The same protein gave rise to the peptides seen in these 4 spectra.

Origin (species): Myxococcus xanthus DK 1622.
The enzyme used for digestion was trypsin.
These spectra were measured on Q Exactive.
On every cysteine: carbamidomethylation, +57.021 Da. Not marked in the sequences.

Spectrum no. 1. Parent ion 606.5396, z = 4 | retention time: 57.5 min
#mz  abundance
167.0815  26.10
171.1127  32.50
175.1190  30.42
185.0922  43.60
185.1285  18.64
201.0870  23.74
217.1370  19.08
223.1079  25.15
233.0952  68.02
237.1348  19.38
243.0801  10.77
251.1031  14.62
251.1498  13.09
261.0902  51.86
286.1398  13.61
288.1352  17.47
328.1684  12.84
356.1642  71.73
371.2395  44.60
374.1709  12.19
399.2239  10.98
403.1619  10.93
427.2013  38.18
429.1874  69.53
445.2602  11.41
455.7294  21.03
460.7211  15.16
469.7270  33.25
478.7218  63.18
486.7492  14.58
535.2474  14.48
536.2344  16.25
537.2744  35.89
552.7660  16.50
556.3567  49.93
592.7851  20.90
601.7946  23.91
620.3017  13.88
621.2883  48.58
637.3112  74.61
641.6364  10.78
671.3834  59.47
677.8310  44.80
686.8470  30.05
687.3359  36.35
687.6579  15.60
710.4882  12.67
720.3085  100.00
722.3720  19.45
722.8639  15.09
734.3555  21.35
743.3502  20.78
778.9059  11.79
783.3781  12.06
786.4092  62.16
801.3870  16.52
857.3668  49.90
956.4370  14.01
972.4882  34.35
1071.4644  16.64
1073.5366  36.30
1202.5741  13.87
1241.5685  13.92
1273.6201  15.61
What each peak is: 175.1190 is y1, 720.3085 is y6, 857.3668 is y7, 429.1874 is y7++, 956.4370 is y8, 478.7218 is y8++, 1071.4644 is y9, 536.2344 is y9++, 1241.5685 is y11, 621.2883 is y11++, 677.8310 is y12++, 743.3502 is y13++, 641.6364 is y17+++, 251.1031 is b2, 801.3870 is b7, 469.7270 is b8++, 535.2474 is b9++, 620.3017 is b11++, 734.3555 is b13++, 233.0952 is b2-H2O, 783.3781 is b7-H2O, 460.7211 is b8-H2O++, 223.1079 is a2, 171.1127 is int LG, 237.1348 is int VH, 251.1498 is int LH, 286.1398 is int GLD, 399.2239 is int LGLD
Proposed peptide: YSLHNVSHMLGLDVHDCAQAR
Confidence: 0.99

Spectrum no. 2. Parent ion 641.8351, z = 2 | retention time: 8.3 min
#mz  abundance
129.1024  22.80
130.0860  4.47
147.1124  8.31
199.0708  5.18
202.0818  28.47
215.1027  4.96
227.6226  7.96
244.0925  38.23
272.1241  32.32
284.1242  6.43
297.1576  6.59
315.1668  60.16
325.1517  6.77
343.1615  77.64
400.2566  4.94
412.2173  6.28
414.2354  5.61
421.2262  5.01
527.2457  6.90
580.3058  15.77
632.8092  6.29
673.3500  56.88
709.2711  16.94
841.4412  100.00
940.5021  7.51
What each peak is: 147.1124 is y1, 673.3500 is y6, 841.4412 is y8, 421.2262 is y8++, 940.5021 is y9, 215.1027 is b2, 272.1241 is b3, 343.1615 is b4, 129.1024 is y1-H2O, 130.0860 is y1-NH3, 412.2173 is y8-H2O++, 325.1517 is b4-H2O, 315.1668 is a4, 244.0925 is int DGA, 284.1242 is int PGE, 527.2457 is int PGEKD, 580.3058 is int PAPGEK
Proposed peptide: VDGAVPAPGEKDK
Confidence: 0.99

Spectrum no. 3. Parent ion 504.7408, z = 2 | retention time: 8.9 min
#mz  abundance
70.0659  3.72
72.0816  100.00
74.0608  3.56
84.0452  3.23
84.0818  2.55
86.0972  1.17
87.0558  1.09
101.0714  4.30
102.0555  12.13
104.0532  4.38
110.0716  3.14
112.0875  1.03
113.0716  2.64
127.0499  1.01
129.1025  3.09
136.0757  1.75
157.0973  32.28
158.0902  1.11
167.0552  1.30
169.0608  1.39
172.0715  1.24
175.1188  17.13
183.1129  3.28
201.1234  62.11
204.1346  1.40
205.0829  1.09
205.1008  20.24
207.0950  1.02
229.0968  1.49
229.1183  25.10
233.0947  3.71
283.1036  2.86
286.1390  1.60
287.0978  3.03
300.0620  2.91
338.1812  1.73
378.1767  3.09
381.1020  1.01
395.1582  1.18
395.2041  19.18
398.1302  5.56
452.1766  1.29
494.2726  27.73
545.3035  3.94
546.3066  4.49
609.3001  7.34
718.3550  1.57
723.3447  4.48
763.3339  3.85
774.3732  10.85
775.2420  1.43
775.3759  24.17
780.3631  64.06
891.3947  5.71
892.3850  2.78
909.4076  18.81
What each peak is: 175.1188 is y1, 338.1812 is y2, 395.2041 is y3, 494.2726 is y4, 609.3001 is y5, 723.3447 is y6, 780.3631 is y7, 909.4076 is y8, 229.1183 is b2, 286.1390 is b3, 158.0902 is y1-NH3, 378.1767 is y3-NH3, 763.3339 is y7-NH3, 891.3947 is y8-H2O, 892.3850 is y8-NH3, 201.1234 is a2, 129.1025 is int VG-CO, 157.0973 is int VG, 172.0715 is int GN, 287.0978 is int GND, 72.0816 is imm. V, 84.0452 is imm. E-H2O, 87.0558 is imm. N, 102.0555 is imm. E, 112.0875 is imm. R-NH3, 136.0757 is imm. Y
Proposed peptide: VEGNDVGYR
Confidence: 0.99

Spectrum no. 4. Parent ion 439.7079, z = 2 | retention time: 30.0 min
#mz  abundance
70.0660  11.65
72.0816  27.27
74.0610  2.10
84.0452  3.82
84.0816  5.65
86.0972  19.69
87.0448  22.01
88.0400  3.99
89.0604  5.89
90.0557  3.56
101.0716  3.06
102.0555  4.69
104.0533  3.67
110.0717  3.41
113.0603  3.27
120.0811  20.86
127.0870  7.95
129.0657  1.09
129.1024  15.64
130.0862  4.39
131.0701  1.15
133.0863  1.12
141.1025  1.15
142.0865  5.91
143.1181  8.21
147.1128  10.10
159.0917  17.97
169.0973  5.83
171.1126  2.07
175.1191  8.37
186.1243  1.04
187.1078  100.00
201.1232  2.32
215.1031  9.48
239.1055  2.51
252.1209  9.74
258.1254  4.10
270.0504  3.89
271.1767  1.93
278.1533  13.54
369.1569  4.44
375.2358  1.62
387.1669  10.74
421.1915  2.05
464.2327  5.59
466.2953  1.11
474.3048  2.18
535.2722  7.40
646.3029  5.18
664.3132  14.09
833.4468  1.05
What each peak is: 147.1128 is y1, 278.1533 is y2, 464.2327 is y3, 535.2722 is y4, 664.3132 is y5, 215.1031 is b2, 129.1024 is y1-H2O, 130.0862 is y1-NH3, 646.3029 is y5-H2O, 88.0400 is a1, 187.1078 is a2, 258.1254 is int AW, 369.1569 is int EAW-H2O, 387.1669 is int EAW, 72.0816 is imm. V, 84.0452 is imm. E-H2O, 84.0816 is imm. K-NH3, 102.0555 is imm. E, 104.0533 is imm. M, 159.0917 is imm. W
Proposed peptide: DVEAWMK
Confidence: 0.99

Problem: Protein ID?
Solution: Xaa-Pro aminopeptidase (pepP, Q1DAR8).

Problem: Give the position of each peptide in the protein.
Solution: VDGAVPAPGEKDK (213-225), VEGNDVGYR (283-291), YSLHNVSHMLGLDVHDCAQAR (410-430), DVEAWMK (495-501).

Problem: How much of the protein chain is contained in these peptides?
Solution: The coverage comes to 50 of 516 residues, or 10%.